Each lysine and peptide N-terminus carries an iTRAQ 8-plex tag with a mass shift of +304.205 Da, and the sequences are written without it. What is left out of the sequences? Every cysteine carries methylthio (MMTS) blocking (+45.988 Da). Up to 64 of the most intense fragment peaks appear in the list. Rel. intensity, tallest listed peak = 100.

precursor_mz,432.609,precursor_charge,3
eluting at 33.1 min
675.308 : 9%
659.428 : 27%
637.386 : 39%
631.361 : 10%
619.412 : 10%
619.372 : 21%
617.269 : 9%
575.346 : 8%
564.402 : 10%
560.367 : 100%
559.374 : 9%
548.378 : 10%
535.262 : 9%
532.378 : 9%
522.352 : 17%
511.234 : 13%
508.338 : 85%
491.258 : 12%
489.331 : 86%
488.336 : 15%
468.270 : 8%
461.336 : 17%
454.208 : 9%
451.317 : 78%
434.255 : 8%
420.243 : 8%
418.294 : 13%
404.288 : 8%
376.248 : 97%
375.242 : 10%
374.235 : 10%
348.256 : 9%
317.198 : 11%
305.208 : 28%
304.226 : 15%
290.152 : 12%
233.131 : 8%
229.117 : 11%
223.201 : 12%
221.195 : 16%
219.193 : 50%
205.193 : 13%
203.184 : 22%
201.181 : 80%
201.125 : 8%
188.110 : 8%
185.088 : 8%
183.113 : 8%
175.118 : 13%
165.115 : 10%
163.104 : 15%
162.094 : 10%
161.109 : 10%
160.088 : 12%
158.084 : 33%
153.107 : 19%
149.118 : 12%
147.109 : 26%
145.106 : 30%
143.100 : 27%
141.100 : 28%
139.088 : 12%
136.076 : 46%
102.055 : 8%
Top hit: ALAVEGK (99%)
Molecular formula: C44[13C]14H102N14[15N]2O16 | Monoisotopic mass: 1294.8070 Da | Intensity explained: 40% | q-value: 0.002 | Residues the ladder does not order: none
Peak identities:
675.308 : 9% ?
659.428 : 27% ?
637.386 : 39% y3
631.361 : 10% ?
619.412 : 10% ?
619.372 : 21% y3-18
617.269 : 9% ?
575.346 : 8% ?
564.402 : 10% ?
560.367 : 100% b3
559.374 : 9% ?
548.378 : 10% ?
535.262 : 9% ?
532.378 : 9% a3
522.352 : 17% ?
511.234 : 13% ?
508.338 : 85% y2
491.258 : 12% ?
489.331 : 86% b2
488.336 : 15% ?
468.270 : 8% ?
461.336 : 17% a2
454.208 : 9% ?
451.317 : 78% y1
434.255 : 8% ?
420.243 : 8% ?
418.294 : 13% ?
404.288 : 8% ?
376.248 : 97% b1
375.242 : 10% ?
374.235 : 10% ?
348.256 : 9% a1
317.198 : 11% ?
305.208 : 28% ?
304.226 : 15% ?
290.152 : 12% ?
233.131 : 8% ?
229.117 : 11% VE internal
223.201 : 12% ?
221.195 : 16% ?
219.193 : 50% ?
205.193 : 13% ?
203.184 : 22% ?
201.181 : 80% ?
201.125 : 8% ?
188.110 : 8% ?
185.088 : 8% ?
183.113 : 8% ?
175.118 : 13% ?
165.115 : 10% ?
163.104 : 15% ?
162.094 : 10% ?
161.109 : 10% ?
160.088 : 12% ?
158.084 : 33% ?
153.107 : 19% ?
149.118 : 12% ?
147.109 : 26% ?
145.106 : 30% ?
143.100 : 27% ?
141.100 : 28% ?
139.088 : 12% ?
136.076 : 46% ?
102.055 : 8% imm. E

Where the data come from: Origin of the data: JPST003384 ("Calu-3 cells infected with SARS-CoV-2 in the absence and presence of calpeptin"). Source species: Homo sapiens. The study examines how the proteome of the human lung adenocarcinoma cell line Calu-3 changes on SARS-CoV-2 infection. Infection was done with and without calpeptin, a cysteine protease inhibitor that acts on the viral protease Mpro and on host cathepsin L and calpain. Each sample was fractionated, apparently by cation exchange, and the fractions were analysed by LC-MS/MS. Proteins were subjected to digestion with trypsin. Spectrometer: TripleTOF 5600.